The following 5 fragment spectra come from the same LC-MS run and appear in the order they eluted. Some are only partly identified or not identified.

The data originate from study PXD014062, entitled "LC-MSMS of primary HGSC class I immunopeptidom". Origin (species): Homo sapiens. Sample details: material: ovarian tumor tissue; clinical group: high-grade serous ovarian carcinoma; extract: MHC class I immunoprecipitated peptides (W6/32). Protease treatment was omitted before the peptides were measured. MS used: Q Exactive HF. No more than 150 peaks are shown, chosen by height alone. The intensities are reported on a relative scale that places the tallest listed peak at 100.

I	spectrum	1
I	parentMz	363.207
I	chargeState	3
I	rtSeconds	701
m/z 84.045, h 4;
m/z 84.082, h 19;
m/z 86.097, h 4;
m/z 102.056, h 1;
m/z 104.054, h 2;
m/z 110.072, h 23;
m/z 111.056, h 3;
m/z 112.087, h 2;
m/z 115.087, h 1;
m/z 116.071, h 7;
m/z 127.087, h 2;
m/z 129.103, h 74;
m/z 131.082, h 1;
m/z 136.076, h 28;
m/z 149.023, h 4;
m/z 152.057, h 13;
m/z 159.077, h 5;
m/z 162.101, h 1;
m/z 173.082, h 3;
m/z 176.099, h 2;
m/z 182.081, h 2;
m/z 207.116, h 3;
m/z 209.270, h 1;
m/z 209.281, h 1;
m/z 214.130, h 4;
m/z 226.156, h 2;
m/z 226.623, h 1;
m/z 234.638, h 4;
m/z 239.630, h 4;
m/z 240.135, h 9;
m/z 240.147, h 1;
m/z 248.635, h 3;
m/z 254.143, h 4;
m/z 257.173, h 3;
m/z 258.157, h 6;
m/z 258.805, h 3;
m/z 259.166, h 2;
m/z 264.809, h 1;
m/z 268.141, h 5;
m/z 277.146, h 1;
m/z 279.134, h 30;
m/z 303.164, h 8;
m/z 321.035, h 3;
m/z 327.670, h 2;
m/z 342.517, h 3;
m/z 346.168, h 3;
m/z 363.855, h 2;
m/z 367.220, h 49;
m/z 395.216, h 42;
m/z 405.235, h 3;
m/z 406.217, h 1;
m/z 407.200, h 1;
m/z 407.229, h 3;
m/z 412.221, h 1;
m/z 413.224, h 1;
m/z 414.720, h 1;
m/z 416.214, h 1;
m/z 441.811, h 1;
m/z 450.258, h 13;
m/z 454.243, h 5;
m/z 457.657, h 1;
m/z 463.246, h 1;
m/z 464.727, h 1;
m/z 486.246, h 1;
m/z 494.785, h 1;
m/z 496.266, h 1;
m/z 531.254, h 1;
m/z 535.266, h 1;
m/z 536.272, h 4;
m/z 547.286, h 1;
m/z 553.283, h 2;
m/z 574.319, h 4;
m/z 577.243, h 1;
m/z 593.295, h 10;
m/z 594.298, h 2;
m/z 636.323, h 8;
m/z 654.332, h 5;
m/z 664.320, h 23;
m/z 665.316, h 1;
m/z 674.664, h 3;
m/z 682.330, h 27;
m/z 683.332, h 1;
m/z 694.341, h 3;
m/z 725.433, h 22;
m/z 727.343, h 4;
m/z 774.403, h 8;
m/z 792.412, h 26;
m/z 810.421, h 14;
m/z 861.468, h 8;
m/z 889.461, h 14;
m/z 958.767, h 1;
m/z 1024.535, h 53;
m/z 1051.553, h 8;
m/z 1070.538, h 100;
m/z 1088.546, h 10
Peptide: RTHTGKKPY
Conf.: 0.98
Modified residues: none
Intensity explained: 27%
Neutral mass: 1086.599 Da
Interpreted peaks:
84.082,K-NH3 immonium
110.072,H immonium
112.087,R-NH3 immonium
136.076,Y immonium
182.081,y_1
239.630,b_4-H2O 2+
240.147,b_2-H2O
248.635,b_4 2+
258.157,b_2
268.141,b_5-H2O 2+
277.146,b_5 2+
279.134,y_2
367.220,a_3
395.216,b_3
407.229,y_3
496.266,b_4
553.283,b_5

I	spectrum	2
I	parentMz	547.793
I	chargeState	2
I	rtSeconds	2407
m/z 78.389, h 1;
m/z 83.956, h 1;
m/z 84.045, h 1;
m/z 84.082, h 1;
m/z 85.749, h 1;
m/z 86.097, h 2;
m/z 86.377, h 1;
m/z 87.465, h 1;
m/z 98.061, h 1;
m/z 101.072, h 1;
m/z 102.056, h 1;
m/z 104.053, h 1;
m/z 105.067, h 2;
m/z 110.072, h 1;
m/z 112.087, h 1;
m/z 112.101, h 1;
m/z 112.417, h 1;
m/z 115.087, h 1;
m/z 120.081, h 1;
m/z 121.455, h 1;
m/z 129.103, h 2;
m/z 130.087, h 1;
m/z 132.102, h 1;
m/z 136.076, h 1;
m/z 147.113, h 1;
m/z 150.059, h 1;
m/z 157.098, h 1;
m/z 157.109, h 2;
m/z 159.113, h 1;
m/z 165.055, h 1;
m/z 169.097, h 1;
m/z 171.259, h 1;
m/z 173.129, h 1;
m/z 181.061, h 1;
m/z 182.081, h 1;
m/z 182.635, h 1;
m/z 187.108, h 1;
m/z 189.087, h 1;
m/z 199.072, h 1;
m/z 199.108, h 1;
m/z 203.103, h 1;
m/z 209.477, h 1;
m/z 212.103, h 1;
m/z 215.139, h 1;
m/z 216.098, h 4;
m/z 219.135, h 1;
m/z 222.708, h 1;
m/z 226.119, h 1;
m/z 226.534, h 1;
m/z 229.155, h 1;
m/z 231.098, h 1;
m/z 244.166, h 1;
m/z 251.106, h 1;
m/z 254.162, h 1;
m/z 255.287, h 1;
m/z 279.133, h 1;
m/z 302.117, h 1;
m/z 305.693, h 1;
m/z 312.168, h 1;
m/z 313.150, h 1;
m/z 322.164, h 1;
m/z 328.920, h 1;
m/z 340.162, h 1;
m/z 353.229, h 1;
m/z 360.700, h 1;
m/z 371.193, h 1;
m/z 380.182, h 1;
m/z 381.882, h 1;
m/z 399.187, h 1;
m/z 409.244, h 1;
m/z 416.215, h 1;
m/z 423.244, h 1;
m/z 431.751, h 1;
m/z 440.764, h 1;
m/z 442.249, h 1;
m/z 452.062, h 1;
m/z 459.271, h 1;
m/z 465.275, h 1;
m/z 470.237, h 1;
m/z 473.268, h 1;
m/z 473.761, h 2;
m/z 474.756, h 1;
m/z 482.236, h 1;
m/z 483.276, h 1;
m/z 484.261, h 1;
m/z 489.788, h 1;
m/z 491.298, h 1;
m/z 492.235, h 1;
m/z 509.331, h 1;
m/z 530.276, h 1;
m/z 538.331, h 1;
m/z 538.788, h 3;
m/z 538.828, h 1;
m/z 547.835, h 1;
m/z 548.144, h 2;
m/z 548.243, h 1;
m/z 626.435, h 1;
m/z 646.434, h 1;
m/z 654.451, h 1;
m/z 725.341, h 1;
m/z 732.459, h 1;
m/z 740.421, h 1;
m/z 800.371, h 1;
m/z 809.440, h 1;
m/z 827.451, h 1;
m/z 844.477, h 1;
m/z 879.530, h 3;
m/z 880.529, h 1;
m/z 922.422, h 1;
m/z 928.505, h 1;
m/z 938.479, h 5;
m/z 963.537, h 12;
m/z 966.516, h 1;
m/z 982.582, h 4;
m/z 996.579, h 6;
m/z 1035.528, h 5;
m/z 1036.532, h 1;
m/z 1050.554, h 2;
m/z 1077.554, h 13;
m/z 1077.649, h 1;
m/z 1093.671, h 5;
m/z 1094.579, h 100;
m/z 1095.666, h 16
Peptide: RPVRTFSTM
Conf.: 0.90
Modified residues: none
Intensity explained: 51%
Protein's organism: Homo sapiens
Neutral mass: 1093.571 Da
Interpreted peaks:
104.053,M immonium
112.087,R-NH3 immonium
120.081,F immonium
150.059,y_1
251.106,y_2
254.162,b_2
305.693,b_5 2+
353.229,b_3
473.268,b_8 2+
509.331,b_4
538.788,p-H2O 2+
725.341,y_6-NH3
740.421,b_6-NH3
827.451,b_7-NH3
844.477,b_7
928.505,b_8-NH3
938.479,y_8
1094.579,p

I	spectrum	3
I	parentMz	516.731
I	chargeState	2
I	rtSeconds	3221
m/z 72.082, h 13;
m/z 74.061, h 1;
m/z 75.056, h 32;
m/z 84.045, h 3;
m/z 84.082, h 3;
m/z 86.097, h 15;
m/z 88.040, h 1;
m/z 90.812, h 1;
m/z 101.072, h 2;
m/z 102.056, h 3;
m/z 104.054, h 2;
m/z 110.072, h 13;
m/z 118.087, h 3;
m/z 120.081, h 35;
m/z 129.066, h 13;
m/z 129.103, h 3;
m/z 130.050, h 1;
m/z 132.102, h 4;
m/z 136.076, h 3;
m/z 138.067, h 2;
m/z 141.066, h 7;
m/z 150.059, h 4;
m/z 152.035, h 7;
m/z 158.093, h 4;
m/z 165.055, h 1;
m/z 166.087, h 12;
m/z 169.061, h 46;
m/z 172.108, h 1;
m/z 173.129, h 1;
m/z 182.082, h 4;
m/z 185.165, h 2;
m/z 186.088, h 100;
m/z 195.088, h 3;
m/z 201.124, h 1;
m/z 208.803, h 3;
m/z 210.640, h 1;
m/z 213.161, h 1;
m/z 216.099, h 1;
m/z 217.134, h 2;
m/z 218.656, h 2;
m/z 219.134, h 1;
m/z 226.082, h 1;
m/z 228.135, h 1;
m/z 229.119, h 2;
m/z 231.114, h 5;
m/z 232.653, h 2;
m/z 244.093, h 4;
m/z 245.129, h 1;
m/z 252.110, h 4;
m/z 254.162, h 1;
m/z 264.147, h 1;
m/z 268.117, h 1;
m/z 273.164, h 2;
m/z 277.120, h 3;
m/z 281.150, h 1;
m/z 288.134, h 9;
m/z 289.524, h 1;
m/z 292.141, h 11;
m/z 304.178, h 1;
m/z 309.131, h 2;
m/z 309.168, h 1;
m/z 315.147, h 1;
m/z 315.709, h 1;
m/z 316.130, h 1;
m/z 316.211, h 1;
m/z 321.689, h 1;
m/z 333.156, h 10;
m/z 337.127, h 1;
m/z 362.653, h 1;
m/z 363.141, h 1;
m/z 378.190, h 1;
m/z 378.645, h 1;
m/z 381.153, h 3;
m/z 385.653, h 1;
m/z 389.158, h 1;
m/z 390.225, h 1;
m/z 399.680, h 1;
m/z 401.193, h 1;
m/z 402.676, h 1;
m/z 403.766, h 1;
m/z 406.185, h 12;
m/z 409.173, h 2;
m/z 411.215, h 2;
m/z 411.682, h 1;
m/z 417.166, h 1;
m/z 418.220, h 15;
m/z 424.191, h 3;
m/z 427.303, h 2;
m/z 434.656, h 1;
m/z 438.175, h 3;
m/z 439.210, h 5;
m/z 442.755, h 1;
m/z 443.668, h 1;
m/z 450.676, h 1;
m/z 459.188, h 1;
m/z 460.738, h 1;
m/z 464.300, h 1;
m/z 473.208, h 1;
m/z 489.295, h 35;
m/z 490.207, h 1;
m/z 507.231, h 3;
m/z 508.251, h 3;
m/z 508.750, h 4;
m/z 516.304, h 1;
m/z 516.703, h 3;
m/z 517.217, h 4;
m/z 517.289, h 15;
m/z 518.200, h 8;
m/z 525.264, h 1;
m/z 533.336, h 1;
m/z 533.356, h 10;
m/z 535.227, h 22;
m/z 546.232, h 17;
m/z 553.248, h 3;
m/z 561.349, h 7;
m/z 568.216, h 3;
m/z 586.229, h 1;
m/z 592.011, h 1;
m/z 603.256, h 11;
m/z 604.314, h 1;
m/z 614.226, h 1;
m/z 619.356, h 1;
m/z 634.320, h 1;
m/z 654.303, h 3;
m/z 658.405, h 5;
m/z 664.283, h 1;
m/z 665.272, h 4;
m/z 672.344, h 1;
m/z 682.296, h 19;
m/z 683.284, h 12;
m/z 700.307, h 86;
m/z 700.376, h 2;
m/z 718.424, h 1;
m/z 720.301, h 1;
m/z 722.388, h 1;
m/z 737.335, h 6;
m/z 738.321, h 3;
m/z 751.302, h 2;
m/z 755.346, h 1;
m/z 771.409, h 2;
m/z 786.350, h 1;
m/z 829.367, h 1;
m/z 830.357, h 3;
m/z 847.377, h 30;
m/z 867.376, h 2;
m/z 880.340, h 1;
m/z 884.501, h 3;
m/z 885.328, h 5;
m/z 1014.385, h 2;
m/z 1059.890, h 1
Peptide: GQFPGHNEF
Conf.: 0.99
Modified residues: none
Intensity explained: 59%
Protein's organism: Homo sapiens
Neutral mass: 1031.447 Da
Interpreted peaks:
84.045,E-H2O immonium
101.072,Q immonium
102.056,E immonium
110.072,H immonium
120.081,F immonium
158.093,a_2
166.087,y_1
169.061,b_2-NH3
186.088,b_2
195.088,internal-GH
216.099,internal-NE-CO
217.134,internal-FP-CO
226.082,internal-NE-H2O
244.093,internal-NE
245.129,internal-FP
252.110,internal-HN
277.120,y_2-H2O
292.141,internal-PGH
309.131,internal-GHN
315.147,b_3-H2O
316.130,b_3-NH3
333.156,b_3
363.141,internal-HNE-H2O
381.153,internal-HNE
406.185,internal-PGHN
409.173,y_3
424.191,y_7 2+
438.175,internal-GHNE
439.210,internal-FPGH
535.227,internal-PGHNE
546.232,y_4
586.229,y_5-NH3
603.256,y_5
682.296,y_6-H2O
683.284,y_6-NH3
700.307,y_6
829.367,y_7-H2O
830.357,y_7-NH3
847.377,y_7
867.376,b_8

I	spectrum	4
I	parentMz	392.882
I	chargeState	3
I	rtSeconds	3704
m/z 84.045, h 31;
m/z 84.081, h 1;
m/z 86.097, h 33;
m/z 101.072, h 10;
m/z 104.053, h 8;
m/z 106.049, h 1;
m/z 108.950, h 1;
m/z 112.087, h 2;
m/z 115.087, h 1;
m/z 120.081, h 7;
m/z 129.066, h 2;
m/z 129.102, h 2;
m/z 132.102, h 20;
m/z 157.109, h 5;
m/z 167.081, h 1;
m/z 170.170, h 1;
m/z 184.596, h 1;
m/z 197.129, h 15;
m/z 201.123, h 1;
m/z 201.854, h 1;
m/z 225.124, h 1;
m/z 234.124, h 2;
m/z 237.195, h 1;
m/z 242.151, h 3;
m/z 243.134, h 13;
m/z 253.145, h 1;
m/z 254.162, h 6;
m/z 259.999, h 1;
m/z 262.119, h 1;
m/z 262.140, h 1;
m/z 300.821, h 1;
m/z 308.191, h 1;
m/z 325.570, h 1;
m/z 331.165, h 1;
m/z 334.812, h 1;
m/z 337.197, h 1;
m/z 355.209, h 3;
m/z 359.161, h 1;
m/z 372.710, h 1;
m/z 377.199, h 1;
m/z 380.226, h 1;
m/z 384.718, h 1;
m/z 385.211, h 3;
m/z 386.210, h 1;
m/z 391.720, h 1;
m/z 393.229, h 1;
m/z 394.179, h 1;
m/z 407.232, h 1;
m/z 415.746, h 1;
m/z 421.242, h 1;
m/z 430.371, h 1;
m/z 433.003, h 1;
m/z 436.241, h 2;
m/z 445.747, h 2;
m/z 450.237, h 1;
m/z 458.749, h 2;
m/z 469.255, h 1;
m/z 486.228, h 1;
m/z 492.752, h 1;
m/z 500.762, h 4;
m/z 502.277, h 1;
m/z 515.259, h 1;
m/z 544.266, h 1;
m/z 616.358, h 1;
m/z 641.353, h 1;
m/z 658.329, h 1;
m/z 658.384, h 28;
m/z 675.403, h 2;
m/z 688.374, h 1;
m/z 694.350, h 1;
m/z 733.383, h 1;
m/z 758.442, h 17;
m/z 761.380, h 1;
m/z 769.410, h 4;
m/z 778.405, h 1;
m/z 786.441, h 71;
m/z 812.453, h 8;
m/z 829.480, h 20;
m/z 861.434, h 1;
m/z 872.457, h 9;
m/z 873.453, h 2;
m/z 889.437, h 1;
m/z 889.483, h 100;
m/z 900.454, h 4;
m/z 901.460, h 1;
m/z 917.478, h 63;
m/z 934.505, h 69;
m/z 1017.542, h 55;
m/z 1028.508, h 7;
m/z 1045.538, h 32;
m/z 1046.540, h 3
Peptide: RPTFRQMQL
Conf.: 0.99
Modified residues: none
Intensity explained: 75%
Neutral mass: 1175.624 Da
Interpreted peaks:
84.045,Q-NH3 immonium
86.097,L/I immonium
101.072,Q immonium
104.053,M immonium
112.087,R-NH3 immonium
120.081,F immonium
132.102,y_1
242.151,y_2-H2O
243.134,y_2-NH3
254.162,b_2
337.197,b_3-H2O
355.209,b_3
384.718,b_6-H2O 2+
385.211,b_6-NH3 2+
450.237,b_7-H2O 2+
502.277,b_4
544.266,internal-RQMQ
641.353,b_5-NH3
658.329,y_5-NH3
658.384,b_5
758.442,a_6
761.380,internal-PTFRQM
769.410,b_6-NH3
786.441,b_6
889.483,a_7
900.454,b_7-NH3
901.460,b_7-NH3 isotope
917.478,b_7
1017.542,a_8
1028.508,b_8-NH3
1045.538,b_8
1046.540,b_8 isotope

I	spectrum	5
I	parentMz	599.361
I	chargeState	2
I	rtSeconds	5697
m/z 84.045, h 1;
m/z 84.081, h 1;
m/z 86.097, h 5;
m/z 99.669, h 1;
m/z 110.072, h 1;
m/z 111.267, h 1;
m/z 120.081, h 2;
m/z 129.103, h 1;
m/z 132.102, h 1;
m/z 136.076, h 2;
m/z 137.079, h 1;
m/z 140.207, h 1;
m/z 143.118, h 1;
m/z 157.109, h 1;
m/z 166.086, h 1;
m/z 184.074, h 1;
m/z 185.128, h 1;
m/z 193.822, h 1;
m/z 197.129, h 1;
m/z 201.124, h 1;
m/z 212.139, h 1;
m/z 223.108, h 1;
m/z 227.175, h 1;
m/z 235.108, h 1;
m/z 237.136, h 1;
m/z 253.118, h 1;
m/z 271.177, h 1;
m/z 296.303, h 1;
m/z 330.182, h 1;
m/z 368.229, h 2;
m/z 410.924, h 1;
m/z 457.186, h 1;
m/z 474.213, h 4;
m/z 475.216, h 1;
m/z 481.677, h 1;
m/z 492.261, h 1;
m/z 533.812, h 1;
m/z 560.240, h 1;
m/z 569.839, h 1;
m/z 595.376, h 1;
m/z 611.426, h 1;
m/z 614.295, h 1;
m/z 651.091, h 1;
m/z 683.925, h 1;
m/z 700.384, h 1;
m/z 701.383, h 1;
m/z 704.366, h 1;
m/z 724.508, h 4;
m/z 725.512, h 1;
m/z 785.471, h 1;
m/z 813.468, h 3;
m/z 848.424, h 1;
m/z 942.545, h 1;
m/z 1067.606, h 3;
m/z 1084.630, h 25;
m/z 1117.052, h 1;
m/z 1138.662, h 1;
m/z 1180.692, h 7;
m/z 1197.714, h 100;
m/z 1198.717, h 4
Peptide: RVCDIILPRL
Conf.: 0.60
Neutral mass: 1196.707 Da
Interpreted peaks:
86.097,L/I immonium
132.102,y_1
271.177,y_2-NH3
368.229,y_3-NH3
457.186,b_4-NH3
474.213,b_4
475.216,b_4 isotope
533.812,b_9 2+
611.426,y_5
700.384,b_6
701.383,b_6 isotope
724.508,y_6
725.512,y_6 isotope
785.471,a_7
813.468,b_7
942.545,y_8
1197.714,p
1198.717,p isotope